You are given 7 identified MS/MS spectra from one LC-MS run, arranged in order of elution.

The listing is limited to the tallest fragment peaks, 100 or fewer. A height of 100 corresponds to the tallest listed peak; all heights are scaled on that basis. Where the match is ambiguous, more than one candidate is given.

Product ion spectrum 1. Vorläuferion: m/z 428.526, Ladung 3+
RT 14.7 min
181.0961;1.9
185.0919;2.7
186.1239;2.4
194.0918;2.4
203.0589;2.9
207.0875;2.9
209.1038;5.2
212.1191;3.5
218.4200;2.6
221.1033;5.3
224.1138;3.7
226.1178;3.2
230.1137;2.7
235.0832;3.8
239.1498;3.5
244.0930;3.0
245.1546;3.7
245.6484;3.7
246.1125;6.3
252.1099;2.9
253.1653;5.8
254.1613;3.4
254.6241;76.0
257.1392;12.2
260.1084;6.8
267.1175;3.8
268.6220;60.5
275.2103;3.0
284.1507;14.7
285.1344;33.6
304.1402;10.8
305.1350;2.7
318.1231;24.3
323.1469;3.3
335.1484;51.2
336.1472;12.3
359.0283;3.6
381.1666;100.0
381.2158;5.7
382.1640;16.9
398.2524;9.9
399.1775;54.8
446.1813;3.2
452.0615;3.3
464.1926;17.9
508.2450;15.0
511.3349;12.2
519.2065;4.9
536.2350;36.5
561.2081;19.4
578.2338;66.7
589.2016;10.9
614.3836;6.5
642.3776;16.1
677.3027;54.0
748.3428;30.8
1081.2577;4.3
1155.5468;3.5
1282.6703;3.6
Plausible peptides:
#1 HFNHAVNEC[Carbamidomethyl]R 90%
Precursor neutral mass: 1282.556 Da | Order taken from the database: H1-F2, C9-R10
Marked peaks: int(HA) 209.10 | int(NH-CO) 224.11 | int(NE) 244.09 | int(NH) 252.11 | a2 257.14 | b4-NH3++ 260.11 | b4++ 268.62 | b2 285.13 | b5++ 304.14 | y2-NH3 318.12 | int(NHA) 323.15 | y2 335.15 | b3-H2O 381.17 | b3 399.18 | y3-H2O 446.18 | y3 464.19 | a4 508.25 | b4-NH3 519.21 | b4 536.24 | y4-NH3 561.21 | y4 578.23 | y5 677.30 | y6 748.34

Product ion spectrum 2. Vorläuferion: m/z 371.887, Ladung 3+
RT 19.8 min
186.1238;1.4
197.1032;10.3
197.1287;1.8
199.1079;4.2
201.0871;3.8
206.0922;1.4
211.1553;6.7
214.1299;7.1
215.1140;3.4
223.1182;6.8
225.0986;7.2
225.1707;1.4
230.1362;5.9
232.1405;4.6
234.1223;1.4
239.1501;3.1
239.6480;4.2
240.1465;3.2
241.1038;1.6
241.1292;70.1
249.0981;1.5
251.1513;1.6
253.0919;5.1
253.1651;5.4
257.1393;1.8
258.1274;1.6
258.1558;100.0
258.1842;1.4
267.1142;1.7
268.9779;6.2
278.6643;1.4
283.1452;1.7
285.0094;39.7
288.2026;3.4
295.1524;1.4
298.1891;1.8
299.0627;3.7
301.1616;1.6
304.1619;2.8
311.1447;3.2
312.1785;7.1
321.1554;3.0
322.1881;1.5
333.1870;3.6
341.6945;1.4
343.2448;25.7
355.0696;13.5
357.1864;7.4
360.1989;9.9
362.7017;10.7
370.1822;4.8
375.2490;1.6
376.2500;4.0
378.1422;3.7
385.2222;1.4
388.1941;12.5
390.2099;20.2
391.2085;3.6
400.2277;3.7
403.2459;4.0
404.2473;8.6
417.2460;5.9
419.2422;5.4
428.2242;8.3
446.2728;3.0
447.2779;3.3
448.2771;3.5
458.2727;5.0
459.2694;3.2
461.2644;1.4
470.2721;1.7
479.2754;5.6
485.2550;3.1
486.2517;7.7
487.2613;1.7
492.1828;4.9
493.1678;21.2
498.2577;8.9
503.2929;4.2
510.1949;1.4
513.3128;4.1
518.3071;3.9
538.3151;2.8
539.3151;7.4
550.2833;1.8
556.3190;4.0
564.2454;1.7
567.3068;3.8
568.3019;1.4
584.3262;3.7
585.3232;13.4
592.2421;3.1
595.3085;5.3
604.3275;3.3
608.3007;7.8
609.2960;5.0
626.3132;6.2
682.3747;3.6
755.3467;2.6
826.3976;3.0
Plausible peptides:
#1 RAEALRIER 90%
Precursor neutral mass: 1112.639 Da | Order taken from the database: A2-E3, L5-R6
Marked peaks: y4-NH3++ 278.66 | y2 304.16 | b3 357.19 | a4 400.23 | y3 417.25 | b4 428.22 | b8-H2O++ 461.26 | b8++ 470.27 | y8++ 479.28 | y4-NH3 556.32

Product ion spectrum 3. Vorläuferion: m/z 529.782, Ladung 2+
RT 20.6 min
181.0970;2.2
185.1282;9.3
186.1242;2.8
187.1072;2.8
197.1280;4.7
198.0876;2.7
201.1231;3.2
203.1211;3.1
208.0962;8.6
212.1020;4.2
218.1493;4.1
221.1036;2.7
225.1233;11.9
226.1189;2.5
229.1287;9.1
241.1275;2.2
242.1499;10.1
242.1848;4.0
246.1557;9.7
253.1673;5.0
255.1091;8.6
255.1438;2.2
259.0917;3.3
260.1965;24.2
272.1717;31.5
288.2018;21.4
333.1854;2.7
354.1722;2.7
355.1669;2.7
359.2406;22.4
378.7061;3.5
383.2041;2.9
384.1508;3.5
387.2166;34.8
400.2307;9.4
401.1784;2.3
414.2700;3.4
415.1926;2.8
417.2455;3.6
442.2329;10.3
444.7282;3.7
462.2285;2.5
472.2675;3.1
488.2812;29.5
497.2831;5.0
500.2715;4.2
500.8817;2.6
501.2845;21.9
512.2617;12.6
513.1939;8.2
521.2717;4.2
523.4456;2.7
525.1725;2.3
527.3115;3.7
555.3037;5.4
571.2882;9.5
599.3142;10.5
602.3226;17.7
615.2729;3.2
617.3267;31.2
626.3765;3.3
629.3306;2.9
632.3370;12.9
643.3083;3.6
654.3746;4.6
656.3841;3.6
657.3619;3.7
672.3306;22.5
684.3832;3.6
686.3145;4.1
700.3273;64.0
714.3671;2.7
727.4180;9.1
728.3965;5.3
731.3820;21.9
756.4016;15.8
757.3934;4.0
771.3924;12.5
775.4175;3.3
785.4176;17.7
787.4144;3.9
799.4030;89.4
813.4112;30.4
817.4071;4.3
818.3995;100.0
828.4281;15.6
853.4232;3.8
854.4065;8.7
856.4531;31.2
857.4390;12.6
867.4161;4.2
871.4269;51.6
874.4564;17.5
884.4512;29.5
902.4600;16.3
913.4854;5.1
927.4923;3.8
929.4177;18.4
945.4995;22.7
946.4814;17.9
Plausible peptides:
#1 GIDREELAR 99%
Precursor neutral mass: 1057.549 Da | Order taken from the database: G1-I2
Marked peaks: y2-NH3 229.13 | y2 246.16 | y3 359.24 | y6-NH3++ 378.71 | y6++ 387.22 | int(DRE) 401.18 | int(REE) 415.19 | b4 442.23 | y7++ 444.73 | y4 488.28 | parent-NH3++ 521.27 | b5 571.29 | y5-H2O 599.31 | y5 617.33 | a6 672.33 | b6 700.33 | y6-NH3 756.40 | a7 785.42 | b7 813.41 | a8 856.45 | b8-NH3 867.42 | y7-NH3 871.43 | b8 884.45

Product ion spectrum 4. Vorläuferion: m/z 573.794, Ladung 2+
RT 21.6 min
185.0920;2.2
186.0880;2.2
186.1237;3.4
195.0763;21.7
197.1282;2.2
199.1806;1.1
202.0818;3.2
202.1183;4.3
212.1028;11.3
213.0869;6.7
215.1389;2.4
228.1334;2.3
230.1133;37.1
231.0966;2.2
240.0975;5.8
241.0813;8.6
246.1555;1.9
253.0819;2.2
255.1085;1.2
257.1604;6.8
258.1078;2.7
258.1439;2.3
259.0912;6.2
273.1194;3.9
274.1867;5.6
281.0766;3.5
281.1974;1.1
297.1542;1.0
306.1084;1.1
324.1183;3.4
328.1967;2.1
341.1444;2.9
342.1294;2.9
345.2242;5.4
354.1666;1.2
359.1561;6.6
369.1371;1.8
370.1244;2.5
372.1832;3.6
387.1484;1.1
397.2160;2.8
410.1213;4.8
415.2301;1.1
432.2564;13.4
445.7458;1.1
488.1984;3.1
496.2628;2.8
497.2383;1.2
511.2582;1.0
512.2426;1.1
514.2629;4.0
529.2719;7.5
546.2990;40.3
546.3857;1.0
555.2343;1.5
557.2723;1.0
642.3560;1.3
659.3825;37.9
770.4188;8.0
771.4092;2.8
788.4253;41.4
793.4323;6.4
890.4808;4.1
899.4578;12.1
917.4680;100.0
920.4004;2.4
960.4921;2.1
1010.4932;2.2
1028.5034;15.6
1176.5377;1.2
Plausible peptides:
#1 TQEEINSAVR 99%
Precursor neutral mass: 1145.573 Da | Order taken from the database: T1-Q2, V9-R10
Marked peaks: int(NS) 202.08 | a2 202.12 | b2-H2O 212.10 | b2-NH3 213.09 | int(IN) 228.13 | b2 230.11 | int(EE-CO) 231.10 | int(QE-H2O) 240.10 | int(EE-H2O) 241.08 | int(NSA-H2O) 255.11 | y2-NH3 257.16 | int(QE) 258.11 | int(SAV) 258.14 | int(EE) 259.09 | int(NSA) 273.12 | y2 274.19 | y3-NH3 328.20 | b3-H2O 341.14 | b3-NH3 342.13 | y3 345.22 | b3 359.16 | int(QEE-H2O) 369.14 | int(QEE) 387.15 | y4-NH3 415.23 | y4 432.26 | b4 488.20 | y9-H2O++ 514.26 | y5-NH3 529.27 | y5 546.30 | y6-NH3 642.36 | y6 659.38 | y7-H2O 770.42 | y7 788.43 | y8-H2O 899.46 | y8 917.47 | y9-NH3 1028.50

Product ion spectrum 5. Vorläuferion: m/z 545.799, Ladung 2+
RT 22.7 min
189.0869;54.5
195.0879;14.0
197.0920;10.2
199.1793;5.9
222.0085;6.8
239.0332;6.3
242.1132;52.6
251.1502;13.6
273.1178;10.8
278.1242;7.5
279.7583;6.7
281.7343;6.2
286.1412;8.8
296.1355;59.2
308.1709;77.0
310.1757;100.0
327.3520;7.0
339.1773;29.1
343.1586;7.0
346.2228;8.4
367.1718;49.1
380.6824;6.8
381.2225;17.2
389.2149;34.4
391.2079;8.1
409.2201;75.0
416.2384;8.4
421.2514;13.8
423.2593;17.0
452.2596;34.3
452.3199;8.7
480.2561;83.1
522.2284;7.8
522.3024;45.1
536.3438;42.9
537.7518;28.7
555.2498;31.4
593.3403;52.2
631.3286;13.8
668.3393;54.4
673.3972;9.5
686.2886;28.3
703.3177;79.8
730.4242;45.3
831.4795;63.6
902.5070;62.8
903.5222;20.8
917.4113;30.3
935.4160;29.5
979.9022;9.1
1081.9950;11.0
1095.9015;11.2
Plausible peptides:
#1 STATGHLIYK 99%
Precursor neutral mass: 1089.583 Da | Order taken from the database: S1-T2, Y9-K10
Marked peaks: b2 189.09 | b3-H2O 242.11 | int(TGH-H2O) 278.12 | int(TGH) 296.14 | int(GHL) 308.17 | y2 310.18 | b4-H2O 343.16 | int(ATGH) 367.17 | int(TGHL) 409.22 | y7++ 416.24 | int(GHLI) 421.25 | y3 423.26 | y4 536.34 | b6 555.25 | b7 668.34 | y5 673.40 | y6 730.42 | y7 831.48 | y8 902.51
Apparently also in the isolation window: RSTGWDVDR [z=2] - y3 389.21 | b6 703.32 | b8 917.41 | y8 935.42

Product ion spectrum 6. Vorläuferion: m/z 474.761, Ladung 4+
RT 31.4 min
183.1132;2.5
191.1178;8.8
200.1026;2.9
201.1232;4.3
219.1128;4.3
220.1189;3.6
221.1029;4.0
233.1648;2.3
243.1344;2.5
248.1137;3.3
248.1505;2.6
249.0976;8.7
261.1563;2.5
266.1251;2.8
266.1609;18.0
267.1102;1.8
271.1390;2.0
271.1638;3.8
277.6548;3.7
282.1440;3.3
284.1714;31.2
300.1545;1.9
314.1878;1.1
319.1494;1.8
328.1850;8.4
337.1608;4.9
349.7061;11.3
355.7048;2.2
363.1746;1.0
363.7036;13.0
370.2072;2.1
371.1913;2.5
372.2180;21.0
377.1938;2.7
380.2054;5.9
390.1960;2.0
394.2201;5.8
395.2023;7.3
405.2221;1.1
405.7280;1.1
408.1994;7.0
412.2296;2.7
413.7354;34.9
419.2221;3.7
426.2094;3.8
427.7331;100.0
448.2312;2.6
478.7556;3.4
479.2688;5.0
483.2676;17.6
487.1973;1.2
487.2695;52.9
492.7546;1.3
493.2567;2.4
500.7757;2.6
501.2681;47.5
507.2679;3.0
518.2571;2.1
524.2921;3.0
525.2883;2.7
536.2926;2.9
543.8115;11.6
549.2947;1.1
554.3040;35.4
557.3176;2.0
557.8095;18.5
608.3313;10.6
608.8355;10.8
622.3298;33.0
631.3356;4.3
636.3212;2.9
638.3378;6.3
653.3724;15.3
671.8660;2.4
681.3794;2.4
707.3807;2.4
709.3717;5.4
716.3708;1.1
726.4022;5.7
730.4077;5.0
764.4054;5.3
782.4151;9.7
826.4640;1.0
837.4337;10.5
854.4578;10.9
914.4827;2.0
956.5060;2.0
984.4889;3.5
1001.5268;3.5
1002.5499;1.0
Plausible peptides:
#1 RRVENAQFLEVAAQHK 99%
Precursor neutral mass: 1895.015 Da | Order taken from the database: R1-E4, H15-K16
Marked peaks: int(AQ) 200.10 | int(LE) 243.13 | int(QH) 266.13 | y2-H2O 266.16 | int(AAQ) 271.14 | b4++ 271.16 | y5++ 277.65 | int(EVA-H2O) 282.14 | y2 284.17 | int(EVA) 300.15 | b5++ 328.19 | int(AQH) 337.16 | b6++ 363.70 | int(VAAQ) 370.21 | int(EVAA) 371.19 | y3-H2O 394.22 | y3-NH3 395.20 | int(AAQH) 408.20 | y3 412.23 | b7-NH3++ 419.22 | b7++ 427.73 | y4 483.27 | b8-NH3++ 492.75 | b8++ 501.27 | int(QFLE) 518.26 | b4-NH3 524.29 | b9-NH3++ 549.29 | y5 554.30 | b9++ 557.81 | b10++ 622.33 | b5-NH3 638.34 | y6 653.37 | b11++ 671.87 | b12++ 707.38 | b6-NH3 709.37 | b6 726.40 | y7-H2O 764.41 | y7 782.42 | a7 826.46 | b7-NH3 837.43 | b7 854.46 | b8 1001.53

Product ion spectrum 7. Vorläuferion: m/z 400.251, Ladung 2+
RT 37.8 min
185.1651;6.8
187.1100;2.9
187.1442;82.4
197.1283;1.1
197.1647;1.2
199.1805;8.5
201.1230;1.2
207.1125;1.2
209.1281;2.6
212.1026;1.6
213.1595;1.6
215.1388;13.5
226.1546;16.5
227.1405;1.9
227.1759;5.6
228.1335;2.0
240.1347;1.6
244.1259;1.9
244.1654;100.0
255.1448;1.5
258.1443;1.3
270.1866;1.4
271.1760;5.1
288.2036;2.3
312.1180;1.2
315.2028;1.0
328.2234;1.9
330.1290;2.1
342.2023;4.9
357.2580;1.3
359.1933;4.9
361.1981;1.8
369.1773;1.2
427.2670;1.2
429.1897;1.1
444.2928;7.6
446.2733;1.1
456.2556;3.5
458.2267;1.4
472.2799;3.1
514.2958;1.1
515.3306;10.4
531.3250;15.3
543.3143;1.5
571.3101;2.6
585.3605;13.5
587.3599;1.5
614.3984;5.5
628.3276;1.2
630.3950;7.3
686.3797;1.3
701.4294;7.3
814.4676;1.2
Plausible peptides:
#1 TILLDPK 98%
Precursor neutral mass: 798.487 Da | Order taken from the database: T1-I2, P6-K7
Marked peaks: a2 187.14 | b2-H2O 197.13 | int(IL-CO) 199.18 | b2 215.14 | y2-H2O 226.15 | y2-NH3 227.14 | int(IL) 227.18 | y2 244.17 | b3 328.22 | int(LLD) 342.20 | y3 359.19 | y4 472.28 | y5 585.36

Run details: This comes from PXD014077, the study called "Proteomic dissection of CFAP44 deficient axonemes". Sample source (organism): Leishmania mexicana MHOM/GT/2001/U1103. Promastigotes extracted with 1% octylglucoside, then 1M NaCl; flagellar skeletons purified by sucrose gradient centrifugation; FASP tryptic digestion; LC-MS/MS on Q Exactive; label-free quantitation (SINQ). Digestion of the proteins employed trypsin. Spectra were recorded on Q Exactive using HCD fragmentation.